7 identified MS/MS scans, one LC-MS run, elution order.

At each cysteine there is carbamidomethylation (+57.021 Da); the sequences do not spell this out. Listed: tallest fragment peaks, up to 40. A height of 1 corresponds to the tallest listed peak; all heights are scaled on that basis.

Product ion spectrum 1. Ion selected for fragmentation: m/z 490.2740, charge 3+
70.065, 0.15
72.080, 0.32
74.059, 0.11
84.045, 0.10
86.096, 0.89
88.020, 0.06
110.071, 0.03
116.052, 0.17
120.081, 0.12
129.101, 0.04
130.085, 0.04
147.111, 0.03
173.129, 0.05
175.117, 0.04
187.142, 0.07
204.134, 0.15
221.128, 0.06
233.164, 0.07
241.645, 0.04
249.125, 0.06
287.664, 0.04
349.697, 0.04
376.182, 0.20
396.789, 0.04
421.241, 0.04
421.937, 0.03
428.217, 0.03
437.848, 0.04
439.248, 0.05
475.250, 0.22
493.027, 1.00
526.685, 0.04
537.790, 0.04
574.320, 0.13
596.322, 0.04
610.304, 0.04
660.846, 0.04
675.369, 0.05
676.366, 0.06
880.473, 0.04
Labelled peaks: 147.111 [y1 +K], 74.059 [y1²⁺], 204.134 [y2 +G], 376.182 [y4 +GD], 475.250 [y5 +V], 574.320 [y6 +V], 287.664 [y6²⁺], 675.369 [y7 +T], 129.101 [y1-H2O], 130.085 [y1-NH3], 421.241 [y9-H2O²⁺], 596.322 [y12-NH3²⁺], 233.164 [a2], 221.128 [int FT-CO], 249.125 [int FT], 72.080 [imm. V], 86.096 [imm. L/I], 120.081 [imm. F]
Putative peptide: IFTFTALTVVGDGK (90%)
Formula: C69H109N15O20
Matched intensity: 54%
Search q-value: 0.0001
Neutral mass: 1467.800 Da

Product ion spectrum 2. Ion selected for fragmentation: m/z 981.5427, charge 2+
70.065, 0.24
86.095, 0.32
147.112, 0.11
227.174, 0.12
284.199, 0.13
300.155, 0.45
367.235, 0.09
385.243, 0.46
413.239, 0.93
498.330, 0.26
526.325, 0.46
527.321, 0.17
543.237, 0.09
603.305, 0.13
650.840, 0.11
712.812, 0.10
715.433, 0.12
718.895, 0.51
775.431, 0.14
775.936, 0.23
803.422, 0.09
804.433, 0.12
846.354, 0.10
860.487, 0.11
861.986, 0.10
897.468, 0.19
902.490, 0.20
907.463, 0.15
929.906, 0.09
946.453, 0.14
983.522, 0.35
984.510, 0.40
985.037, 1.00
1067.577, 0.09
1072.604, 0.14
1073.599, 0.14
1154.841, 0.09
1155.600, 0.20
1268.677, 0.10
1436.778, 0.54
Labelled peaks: 147.112 [y1 +K], 715.433 [y7], 1155.600 [y11], 1268.677 [y12 +L], 1436.778 [y14 +PA], 718.895 [y14²⁺], 775.431 [y15²⁺ +I], 860.487 [y17²⁺ +GI], 300.155 [b3 +LEG], 413.239 [b4 +I], 526.325 [b5 +I], 650.840 [b13-H2O²⁺], 385.243 [a4], 498.330 [a5], 227.174 [int II], 284.199 [int GII], 70.065 [imm. P], 86.095 [imm. L/I], 775.936 [y15²⁺ 13C]
Putative peptide: LEGIIPALESSHALAEAIK (90%)
Formula: C88H148N22O28
Matched intensity: 58%
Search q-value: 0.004
Neutral mass: 1961.071 Da

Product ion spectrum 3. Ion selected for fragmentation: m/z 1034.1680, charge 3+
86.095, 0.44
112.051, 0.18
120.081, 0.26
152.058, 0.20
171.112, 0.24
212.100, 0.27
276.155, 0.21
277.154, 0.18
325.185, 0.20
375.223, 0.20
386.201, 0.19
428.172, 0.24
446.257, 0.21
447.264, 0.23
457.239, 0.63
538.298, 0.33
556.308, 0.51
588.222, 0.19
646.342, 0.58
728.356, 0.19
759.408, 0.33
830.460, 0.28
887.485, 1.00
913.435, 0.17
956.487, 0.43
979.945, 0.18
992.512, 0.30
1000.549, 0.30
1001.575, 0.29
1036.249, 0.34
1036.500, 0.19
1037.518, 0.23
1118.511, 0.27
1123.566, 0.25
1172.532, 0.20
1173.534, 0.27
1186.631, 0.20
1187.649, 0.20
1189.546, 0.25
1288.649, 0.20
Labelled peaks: 276.155 [y2 +EK], 375.223 [y3 +V], 446.257 [y4 +A], 646.342 [y6 +AE], 830.460 [y8 +AI], 887.485 [y9 +G], 1186.631 [y12 +DAL], 956.487 [y19²⁺], 171.112 [b2 +GL], 386.201 [b4 +NT], 457.239 [b5 +A], 556.308 [b6 +V], 728.356 [b8 +GD], 1118.511 [b12], 1189.546 [b13 +A], 538.298 [b6-H2O], 1172.532 [b13-NH3], 325.185 [int PNL], 86.095 [imm. L/I], 120.081 [imm. F], 1173.534 [b13-NH3 13C]
Putative peptide: GLNTAVGDEGGFAPNLASNEDALGAIAEAVEK (90%)
Formula: C132H210N36O50
Matched intensity: 61%
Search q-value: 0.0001
Neutral mass: 3099.482 Da

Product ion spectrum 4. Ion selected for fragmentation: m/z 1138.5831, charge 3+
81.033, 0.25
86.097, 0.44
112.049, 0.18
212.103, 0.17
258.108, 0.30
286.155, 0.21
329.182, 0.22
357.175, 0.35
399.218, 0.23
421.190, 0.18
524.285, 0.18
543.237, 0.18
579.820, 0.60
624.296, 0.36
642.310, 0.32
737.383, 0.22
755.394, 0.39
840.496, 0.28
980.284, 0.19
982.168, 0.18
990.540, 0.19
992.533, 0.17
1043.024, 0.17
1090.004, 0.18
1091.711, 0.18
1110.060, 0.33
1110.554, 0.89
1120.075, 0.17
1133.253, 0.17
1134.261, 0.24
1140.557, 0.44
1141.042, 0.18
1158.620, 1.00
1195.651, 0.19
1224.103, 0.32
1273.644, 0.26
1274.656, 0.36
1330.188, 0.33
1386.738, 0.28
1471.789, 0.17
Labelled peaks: 990.540 [y9], 1158.620 [y11 +PA], 579.820 [y11²⁺], 1110.060 [y21²⁺], 1224.103 [y23²⁺ +DL], 1273.644 [y24²⁺ +V], 1330.188 [y25²⁺ +I], 1386.738 [y26²⁺ +I], 1471.789 [y28²⁺ +GL], 258.108 [b3 +EAG], 357.175 [b4 +V], 642.310 [b7 +DGL], 755.394 [b8 +I], 1195.651 [b12], 624.296 [b7-H2O], 737.383 [b8-H2O], 329.182 [a4], 86.097 [imm. L/I]
Putative peptide: EAGVDGLIIVDLPPEHDAELATPAQAAGIDFIR (90%)
Formula: C152H241N39O50
Matched intensity: 54%
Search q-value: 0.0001
Neutral mass: 3412.727 Da

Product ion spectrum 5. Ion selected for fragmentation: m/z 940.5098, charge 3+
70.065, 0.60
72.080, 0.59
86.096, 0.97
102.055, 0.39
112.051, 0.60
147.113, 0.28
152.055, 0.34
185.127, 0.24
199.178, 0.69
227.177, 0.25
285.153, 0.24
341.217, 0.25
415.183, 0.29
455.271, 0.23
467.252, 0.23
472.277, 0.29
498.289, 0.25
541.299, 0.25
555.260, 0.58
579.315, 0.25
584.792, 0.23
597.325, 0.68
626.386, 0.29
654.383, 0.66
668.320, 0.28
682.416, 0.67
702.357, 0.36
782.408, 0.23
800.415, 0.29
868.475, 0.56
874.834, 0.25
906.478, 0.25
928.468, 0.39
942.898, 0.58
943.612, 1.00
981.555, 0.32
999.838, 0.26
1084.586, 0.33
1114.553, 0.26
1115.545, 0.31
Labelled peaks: 147.113 [y1 +K], 472.277 [y4 +PVE], 682.416 [y6 +PL], 868.475 [y8 +GE], 981.555 [y9 +I], 185.127 [b2 +LA], 498.289 [b5 +ELA], 654.383 [b7 +GV], 626.386 [a7], 341.217 [int LAGV], 597.325 [int PAESVL], 70.065 [imm. P], 72.080 [imm. V], 86.096 [imm. L/I], 102.055 [imm. E]
Putative peptide: LAELAGVPAESVLPFSTGVIGEPLPVEK (90%)
Formula: C130H211N29O40
Matched intensity: 44%
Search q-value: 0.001
Neutral mass: 2818.508 Da

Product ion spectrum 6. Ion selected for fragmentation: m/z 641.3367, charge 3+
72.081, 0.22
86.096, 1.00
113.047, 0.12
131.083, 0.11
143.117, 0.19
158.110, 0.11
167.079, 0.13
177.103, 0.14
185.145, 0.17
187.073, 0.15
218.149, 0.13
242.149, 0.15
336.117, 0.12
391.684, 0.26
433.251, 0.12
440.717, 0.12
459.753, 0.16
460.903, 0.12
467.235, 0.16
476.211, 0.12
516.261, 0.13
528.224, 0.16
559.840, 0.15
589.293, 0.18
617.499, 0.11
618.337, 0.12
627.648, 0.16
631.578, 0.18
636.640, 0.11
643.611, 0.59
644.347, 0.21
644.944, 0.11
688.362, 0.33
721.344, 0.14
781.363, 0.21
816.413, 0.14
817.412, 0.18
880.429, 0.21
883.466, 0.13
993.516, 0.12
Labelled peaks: 476.211 [y4], 589.293 [y5 +L], 688.362 [y6 +V], 816.413 [y7 +Q], 781.363 [b7], 880.429 [b8 +V], 440.717 [b8²⁺], 993.516 [b9 +L], 72.081 [imm. V], 86.096 [imm. L/I]
Putative peptide: AHPDVFNVLLQVLEDGR (90%)
Formula: C86H136N24O26
Matched intensity: 36%
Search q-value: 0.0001
Neutral mass: 1920.988 Da

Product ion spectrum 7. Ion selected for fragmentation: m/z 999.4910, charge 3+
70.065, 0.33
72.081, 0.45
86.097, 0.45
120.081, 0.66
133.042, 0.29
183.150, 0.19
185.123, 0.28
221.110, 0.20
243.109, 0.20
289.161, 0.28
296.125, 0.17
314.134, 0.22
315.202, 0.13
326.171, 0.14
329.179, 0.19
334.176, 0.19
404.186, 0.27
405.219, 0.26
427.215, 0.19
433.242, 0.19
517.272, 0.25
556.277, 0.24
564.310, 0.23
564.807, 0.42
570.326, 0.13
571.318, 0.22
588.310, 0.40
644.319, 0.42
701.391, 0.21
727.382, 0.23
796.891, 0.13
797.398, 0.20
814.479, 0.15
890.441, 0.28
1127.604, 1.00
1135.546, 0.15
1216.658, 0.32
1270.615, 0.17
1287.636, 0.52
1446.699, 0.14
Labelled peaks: 289.161 [y2 +NR], 404.186 [y3 +D], 517.272 [y4 +L], 588.310 [y5 +A], 701.391 [y6 +I], 814.479 [y7 +L], 1127.604 [y10 +PSE], 564.310 [y10²⁺], 1287.636 [y11 +C], 644.319 [y11²⁺], 1135.546 [y19²⁺], 334.176 [b3 +YGL], 433.242 [b4 +V], 727.382 [b6 +FF], 890.441 [b7 +Y], 1270.615 [y11-NH3], 296.125 [int PSE-H2O], 314.134 [int PSE], 326.171 [int PLD], 427.215 [int PSEL], 70.065 [imm. P], 72.081 [imm. V], 86.097 [imm. L/I], 120.081 [imm. F], 133.042 [imm. C(cam)]
Putative peptide: YGLVFFYPLDFTFVCPSELIALDNR (99%)
Formula: C144H206N30O38S
Matched intensity: 71%
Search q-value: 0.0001
Neutral mass: 2995.451 Da

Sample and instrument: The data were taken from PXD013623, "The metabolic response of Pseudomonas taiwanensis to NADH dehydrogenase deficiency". The sample was prepared from Pseudomonas taiwanensis. Experimental condition: strain: VLB120; material: cells. The digestion used trypsin. What were the spectra measured on? 6550 iFunnel Q-TOF LC/MS.